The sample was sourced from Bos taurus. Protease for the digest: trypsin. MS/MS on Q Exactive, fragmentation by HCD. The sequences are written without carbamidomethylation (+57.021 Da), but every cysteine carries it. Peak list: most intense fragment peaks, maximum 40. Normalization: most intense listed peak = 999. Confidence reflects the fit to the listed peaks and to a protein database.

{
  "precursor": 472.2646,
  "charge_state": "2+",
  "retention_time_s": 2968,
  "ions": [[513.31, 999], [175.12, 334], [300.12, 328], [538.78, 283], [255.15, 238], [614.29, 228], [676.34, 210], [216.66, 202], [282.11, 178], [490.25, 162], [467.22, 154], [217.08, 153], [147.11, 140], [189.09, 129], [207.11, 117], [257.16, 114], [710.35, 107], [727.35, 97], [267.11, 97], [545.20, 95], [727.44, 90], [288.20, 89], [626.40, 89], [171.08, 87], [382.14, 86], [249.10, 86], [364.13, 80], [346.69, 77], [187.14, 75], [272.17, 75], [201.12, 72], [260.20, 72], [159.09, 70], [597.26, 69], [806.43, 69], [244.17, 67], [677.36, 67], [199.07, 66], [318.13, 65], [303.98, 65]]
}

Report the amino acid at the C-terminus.
It is arginine (R).

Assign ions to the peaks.
* 175.12 = y1
* 189.09 = a2
* 199.07 = b2-H2O
* 217.08 = b2
* 257.16 = y5++
* 300.12 = b3-H2O
* 318.13 = b3
* 513.31 = y5
* 626.40 = y6
* 727.44 = y7

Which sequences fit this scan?
DTTLPALGR
Probability correct: 0.98